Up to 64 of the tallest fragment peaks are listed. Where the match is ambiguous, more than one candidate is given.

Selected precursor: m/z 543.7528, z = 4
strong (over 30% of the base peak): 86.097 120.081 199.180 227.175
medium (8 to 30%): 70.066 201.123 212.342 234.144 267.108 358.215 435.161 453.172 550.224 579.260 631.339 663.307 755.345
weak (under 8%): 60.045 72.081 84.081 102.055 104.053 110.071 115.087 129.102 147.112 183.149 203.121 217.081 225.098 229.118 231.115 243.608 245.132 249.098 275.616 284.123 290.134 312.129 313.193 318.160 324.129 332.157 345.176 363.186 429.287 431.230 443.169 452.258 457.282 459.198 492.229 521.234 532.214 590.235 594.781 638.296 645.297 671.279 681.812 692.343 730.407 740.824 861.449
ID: EHGEPLFSSHMLDLSEESK
Conf.: secure, 99%
Other possibilities: none
Modifications: none | Molecular formula: C93H142N24O34S | Matched intensity: 73% | Bond coverage: 14 of 18 | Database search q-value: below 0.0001 | Protein: Fructose-bisphosphate aldolase (CNAG_06770, J9VI18) | Location: 132-150 | Measured neutral mass: 2170.982 Da | Order not shown by the fragments: E1-H2, H10-D13
Matched peaks: y1 147.112 | y2 234.144 | y3 363.186 | y4 492.229 | y5 579.260 | y5++ 290.134 | y6 692.343 | y10++ 594.781 | y11++ 638.296 | y12++ 681.812 | y13++ 755.345 | b2 267.108 | b3 324.129 | b4 453.172 | b5 550.224 | b5++ 275.616 | b6 663.307 | b6++ 332.157 | b13++ 740.824 | y1-H2O 129.102 | y3-H2O 345.176 | b2-H2O 249.098 | b4-H2O 435.161 | b5-H2O 532.214 | b6-H2O 645.297 | a1 102.055 | int. LS 201.123 | int. SE 217.081 | int. SH 225.098 | int. LD 229.118 | int. ML 245.132 | int. GEP 284.123 | int. SSH 312.129 | int. PLF 358.215 | int. SSHM 443.169 | int. FSSH 459.198 | imm(S) 60.045 | imm(P) 70.066 | imm(K-NH3) 84.081 | imm(L/I) 86.097 | imm(M) 104.053 | imm(H) 110.071 | imm(F) 120.081

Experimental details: Sample origin: Cryptococcus neoformans VNI. Sample conditions: strain: clinical isolate 2807 (VNI); material: cytoplasmic protein extract of yeast cells; medium: minimal medium. Proteins were digested with trypsin. For these measurements the instrument was Q Exactive HF.